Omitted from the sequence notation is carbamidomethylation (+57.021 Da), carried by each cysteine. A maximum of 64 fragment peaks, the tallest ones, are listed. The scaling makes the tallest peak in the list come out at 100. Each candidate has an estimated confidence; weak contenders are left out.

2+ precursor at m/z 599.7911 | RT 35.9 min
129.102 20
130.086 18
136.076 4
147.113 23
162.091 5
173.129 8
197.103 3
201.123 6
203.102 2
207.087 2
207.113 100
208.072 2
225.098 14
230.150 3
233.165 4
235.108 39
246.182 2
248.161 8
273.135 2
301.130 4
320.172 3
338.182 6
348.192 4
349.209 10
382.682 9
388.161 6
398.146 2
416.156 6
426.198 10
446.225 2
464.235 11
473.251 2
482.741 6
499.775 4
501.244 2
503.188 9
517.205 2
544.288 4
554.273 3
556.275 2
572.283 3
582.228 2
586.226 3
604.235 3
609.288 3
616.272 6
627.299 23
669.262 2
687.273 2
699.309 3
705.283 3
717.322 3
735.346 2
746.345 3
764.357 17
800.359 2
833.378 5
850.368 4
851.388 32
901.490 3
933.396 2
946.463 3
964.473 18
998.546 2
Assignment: SFLSHYN(deam)TTK (prob. 99%)
Modified residues: deamidation on N7; Elemental formula: C54H79N13O18; Monoisotopic mass: 1197.5666 Da; Mass error: +0.9 ppm; Matched intensity: 89%; Cleavages seen: 9 of 9; Measured neutral mass: 1197.568 Da
Peak annotations: 147.113 y1 +K; 248.161 y2 +T; 349.209 y3 +T; 464.235 y4 +N(deam); 627.299 y5 +Y; 764.357 y6 +H; 382.682 y6++; 851.388 y7 +S; 426.198 y7++; 964.473 y8 +L; 482.741 y8++; 556.275 y9++ +F; 235.108 b2 +SF; 348.192 b3 +L; 572.283 b5 +SH; 735.346 b6 +Y; 850.368 b7 +N(deam); 129.102 y1-H2O; 130.086 y1-NH3; 230.150 y2-H2O; 446.225 y4-H2O; 609.288 y5-H2O; 746.345 y6-H2O; 833.378 y7-H2O; 946.463 y8-H2O; 554.273 b5-H2O; 207.113 a2; 544.288 a5; 173.129 internal LS-CO; 197.103 internal SH-CO; 201.123 internal LS; 203.102 internal TT; 207.087 internal SH-H2O; 225.098 internal SH; 273.135 internal HY-CO; 301.130 internal HY; 320.172 internal LSH-H2O; 338.182 internal LSH; 388.161 internal SHY; 416.156 internal HYN(deam); 501.244 internal LSHY; 503.188 internal SHYN(deam); 517.205 internal HYN(deam)T; 136.076 Y immonium

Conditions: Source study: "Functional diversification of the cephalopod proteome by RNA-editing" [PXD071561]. Organism(s): Doryteuthis pealeii. The study examines how extensive ADAR-mediated RNA editing in the squid Doryteuthis pealeii diversifies its proteome. Recoded peptides were measured by quantitative proteomics, together with acetylation, ADP-ribosylation and ubiquitin enrichments and matching abundance runs, to assess effects on protein stability, localization, modifications and activity. Multi-protease digestion; acetyl-lysine, ADP-ribosylation remnant (snake venom phosphodiesterase) and ubiquitin remnant enrichments with matching abundance runs; LC-MS/MS on an Orbitrap Exploris 480. Digestion protease: trypsin. Fragmentation by HCD; spectra measured on Orbitrap Exploris 480.